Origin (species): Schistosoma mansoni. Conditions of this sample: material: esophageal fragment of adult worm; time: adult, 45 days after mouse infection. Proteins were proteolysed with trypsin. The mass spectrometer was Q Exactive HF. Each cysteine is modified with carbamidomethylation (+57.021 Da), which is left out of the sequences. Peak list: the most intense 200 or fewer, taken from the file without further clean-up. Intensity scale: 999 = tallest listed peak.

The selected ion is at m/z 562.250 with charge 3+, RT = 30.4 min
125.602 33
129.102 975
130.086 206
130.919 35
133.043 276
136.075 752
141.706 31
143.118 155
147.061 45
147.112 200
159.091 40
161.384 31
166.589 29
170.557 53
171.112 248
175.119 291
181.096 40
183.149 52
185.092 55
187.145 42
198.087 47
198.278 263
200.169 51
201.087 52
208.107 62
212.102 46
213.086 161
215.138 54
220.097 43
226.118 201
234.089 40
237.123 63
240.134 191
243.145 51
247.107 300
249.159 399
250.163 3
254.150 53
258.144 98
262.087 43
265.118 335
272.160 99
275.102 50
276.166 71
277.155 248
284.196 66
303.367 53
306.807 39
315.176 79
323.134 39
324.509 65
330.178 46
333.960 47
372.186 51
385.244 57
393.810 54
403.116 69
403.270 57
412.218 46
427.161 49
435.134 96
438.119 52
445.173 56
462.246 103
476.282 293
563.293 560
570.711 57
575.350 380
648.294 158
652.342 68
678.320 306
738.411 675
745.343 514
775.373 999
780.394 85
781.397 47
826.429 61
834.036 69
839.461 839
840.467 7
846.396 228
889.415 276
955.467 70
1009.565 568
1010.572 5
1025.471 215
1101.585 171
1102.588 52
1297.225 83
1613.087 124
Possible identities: {"EYCTNKNPDTWTR": 0.99}
Mods: only the fixed ones | Elemental formula: C71H105N21O25S | Calculated monoisotopic mass: 1683.7311 Da | From protein: Glucose-6-phosphate 1-dehydrogenase (A0A5K4F9P4) | Organism: Schistosoma mansoni | Stretches of unproven order: E1-K6, D9-T10
Labelled peaks: imm. C(cam) = 133.04; imm. Y = 136.08; imm. W = 159.09; y(1) = 175.12; a(2) = 265.12; b(2)-H2O = 275.10; y(2) = 276.17; b(3)-H2O = 435.13; y(3) = 462.25; y(5) = 678.32; y(6) = 775.37; y(7) = 889.42
Probable second peptide in the scan: IGLTYVSNKK, charge 2, m/z 561.83; its peaks: y(1) = 147.11; b(2) = 171.11; b(3) = 284.20; b(4) = 385.24; y(4) = 476.28; y(5) = 575.35; y(6) = 738.41; y(7) = 839.46; y(9) = 1009.57